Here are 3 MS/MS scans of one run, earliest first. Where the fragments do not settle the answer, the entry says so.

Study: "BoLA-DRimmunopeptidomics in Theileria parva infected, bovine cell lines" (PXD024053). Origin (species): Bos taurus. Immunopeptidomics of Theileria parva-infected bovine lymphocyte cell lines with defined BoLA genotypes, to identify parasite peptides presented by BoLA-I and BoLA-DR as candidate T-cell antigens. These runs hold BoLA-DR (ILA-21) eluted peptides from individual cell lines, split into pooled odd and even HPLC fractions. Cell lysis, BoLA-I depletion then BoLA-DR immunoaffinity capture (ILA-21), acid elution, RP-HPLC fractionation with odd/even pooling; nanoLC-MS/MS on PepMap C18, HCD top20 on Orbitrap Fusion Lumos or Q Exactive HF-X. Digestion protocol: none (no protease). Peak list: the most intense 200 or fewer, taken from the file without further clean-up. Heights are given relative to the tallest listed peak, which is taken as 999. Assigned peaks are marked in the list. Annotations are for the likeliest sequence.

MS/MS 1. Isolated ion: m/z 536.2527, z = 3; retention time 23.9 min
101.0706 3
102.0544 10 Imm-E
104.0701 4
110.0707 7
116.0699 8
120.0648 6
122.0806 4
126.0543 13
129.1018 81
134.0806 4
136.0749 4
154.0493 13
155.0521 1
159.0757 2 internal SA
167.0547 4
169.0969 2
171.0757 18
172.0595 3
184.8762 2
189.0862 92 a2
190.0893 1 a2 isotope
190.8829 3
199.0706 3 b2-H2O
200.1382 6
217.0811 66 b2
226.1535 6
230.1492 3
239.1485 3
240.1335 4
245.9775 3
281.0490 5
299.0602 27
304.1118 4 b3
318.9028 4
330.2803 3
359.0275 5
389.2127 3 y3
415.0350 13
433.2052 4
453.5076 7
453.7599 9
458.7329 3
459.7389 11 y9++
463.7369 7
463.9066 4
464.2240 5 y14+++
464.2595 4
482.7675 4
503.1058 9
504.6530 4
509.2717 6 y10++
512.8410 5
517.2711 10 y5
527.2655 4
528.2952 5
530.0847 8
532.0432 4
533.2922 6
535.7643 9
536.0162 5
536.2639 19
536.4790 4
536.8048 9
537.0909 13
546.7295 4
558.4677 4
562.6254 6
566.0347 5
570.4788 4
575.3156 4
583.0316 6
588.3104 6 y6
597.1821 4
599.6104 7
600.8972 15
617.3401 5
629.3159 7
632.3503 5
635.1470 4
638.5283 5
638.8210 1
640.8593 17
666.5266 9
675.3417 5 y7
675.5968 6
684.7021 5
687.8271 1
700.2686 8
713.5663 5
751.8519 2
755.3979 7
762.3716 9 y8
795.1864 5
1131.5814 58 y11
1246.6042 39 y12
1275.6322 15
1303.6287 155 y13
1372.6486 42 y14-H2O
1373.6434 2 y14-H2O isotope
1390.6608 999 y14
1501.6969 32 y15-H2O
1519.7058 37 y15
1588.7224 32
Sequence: SESGDNVRSSAGAVRD
Certainty: 90%
Explained intensity: 73% | From protein: ATPase inhibitor, mitochondrial (ATP5IF1, P01096) | Taxon: Bos taurus | Measured neutral mass: 1605.736 Da

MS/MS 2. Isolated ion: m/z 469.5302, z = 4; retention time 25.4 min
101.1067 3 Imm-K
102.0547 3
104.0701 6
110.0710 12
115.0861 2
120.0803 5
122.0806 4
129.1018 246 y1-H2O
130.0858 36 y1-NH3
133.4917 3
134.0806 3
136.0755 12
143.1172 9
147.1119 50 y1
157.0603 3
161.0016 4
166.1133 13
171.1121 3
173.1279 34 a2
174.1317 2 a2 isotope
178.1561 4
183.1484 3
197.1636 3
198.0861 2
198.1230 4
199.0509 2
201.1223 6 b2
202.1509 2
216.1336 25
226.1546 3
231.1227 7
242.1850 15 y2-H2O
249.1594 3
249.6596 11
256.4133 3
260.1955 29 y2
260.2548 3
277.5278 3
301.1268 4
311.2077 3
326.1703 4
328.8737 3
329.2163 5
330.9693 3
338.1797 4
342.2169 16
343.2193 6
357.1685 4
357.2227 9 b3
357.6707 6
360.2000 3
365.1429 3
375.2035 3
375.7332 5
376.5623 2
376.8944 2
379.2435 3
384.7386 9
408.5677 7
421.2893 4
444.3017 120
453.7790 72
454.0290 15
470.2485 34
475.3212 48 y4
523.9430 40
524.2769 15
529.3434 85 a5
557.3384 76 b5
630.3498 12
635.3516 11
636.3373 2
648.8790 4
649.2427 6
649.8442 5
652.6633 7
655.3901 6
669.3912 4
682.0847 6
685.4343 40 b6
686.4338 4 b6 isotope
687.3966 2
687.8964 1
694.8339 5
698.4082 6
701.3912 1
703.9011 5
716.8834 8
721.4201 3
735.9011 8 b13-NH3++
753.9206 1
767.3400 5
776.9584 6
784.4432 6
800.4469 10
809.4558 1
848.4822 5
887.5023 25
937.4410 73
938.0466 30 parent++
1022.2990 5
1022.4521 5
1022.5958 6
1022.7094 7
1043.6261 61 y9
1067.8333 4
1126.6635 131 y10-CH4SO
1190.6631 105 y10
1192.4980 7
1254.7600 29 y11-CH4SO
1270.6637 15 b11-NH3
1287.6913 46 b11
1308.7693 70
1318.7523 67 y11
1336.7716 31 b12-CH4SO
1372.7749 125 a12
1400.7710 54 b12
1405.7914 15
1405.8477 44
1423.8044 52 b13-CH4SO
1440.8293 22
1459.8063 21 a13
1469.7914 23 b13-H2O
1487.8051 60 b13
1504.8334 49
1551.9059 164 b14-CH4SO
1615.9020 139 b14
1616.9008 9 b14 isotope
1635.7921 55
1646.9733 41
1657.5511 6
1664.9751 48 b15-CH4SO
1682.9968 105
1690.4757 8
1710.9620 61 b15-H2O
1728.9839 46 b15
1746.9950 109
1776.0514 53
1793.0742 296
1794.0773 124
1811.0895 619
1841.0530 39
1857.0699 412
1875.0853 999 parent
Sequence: SLRSLKM[Oxidation]QRNGISKLK
Certainty: 99%
Explained intensity: 51% | From protein: Leucine-rich repeats and immunoglobulin-like domains protein 2 (LRIG2, E1BIT3) | Taxon: Bos taurus | Measured neutral mass: 1874.092 Da

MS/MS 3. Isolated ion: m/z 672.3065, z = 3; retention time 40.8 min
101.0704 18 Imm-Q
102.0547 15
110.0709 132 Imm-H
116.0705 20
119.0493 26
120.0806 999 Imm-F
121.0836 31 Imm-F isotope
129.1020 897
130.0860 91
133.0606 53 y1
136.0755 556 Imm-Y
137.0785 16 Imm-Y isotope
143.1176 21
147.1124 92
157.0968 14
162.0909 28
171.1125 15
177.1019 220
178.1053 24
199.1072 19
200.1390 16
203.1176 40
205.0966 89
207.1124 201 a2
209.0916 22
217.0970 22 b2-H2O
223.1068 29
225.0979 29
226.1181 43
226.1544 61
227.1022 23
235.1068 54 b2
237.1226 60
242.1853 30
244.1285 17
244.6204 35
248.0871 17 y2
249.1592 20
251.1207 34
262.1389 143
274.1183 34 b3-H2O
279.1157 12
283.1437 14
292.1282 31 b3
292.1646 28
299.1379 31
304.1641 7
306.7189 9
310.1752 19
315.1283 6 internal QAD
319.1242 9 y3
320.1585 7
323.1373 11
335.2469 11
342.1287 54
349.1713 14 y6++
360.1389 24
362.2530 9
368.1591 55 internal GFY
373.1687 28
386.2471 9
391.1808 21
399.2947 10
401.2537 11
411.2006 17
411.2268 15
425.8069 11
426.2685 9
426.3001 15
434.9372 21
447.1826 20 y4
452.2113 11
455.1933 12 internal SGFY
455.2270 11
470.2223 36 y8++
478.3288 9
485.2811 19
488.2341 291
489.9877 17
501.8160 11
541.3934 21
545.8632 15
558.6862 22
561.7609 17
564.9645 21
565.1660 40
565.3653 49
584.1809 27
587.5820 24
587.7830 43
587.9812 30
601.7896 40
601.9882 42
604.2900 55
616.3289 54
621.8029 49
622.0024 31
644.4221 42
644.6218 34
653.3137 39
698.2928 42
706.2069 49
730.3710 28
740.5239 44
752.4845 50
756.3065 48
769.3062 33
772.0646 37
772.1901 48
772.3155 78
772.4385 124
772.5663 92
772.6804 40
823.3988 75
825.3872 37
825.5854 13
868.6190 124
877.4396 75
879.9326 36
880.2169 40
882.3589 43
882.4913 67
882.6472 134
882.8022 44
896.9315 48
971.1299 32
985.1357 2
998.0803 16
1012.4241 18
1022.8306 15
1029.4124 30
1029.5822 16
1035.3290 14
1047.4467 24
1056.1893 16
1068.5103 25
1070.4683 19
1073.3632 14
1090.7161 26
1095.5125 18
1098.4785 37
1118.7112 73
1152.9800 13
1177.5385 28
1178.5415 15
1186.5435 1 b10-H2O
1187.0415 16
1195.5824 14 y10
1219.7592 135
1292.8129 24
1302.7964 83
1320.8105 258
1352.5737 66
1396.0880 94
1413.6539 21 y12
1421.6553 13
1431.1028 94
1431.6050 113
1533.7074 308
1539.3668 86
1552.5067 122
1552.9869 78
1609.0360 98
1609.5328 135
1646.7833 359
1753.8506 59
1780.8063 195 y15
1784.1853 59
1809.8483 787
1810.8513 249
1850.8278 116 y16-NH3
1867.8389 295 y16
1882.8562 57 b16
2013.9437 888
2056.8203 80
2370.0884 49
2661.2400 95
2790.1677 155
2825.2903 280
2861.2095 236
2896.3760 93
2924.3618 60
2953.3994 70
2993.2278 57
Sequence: FSGFYSMQKQNHLQADN
Certainty: 80%
Measured neutral mass: 2013.898 Da